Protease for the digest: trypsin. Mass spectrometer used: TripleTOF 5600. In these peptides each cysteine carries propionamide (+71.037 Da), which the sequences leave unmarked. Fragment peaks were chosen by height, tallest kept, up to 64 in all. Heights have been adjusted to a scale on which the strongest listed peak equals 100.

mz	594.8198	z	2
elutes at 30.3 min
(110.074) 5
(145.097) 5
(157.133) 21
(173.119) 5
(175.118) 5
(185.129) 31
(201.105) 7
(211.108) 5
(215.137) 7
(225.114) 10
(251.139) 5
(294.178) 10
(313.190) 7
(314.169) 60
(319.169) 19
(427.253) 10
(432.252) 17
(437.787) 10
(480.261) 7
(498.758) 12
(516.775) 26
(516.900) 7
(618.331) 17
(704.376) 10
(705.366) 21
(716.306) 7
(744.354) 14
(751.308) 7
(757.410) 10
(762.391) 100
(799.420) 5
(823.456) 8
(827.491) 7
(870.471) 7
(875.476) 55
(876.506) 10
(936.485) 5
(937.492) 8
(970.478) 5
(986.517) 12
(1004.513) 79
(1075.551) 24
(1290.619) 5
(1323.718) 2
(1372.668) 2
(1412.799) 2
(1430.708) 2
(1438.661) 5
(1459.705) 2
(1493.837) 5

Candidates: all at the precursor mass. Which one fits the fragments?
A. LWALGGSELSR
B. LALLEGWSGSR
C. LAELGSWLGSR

C. Matched b and y ions: 3 for A, 6 for B and 13 for C.

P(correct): 99%
Peak identities:
mz,ion
762.391,y7
1004.513,y9
314.169,b3
875.476,y8
185.129,b2
1075.551,y10
157.133,a2
705.366,y6
319.169,y3
432.252,y4
618.331,y5
986.517,y9-H2O
427.253,b4
870.471,b8
175.118,y1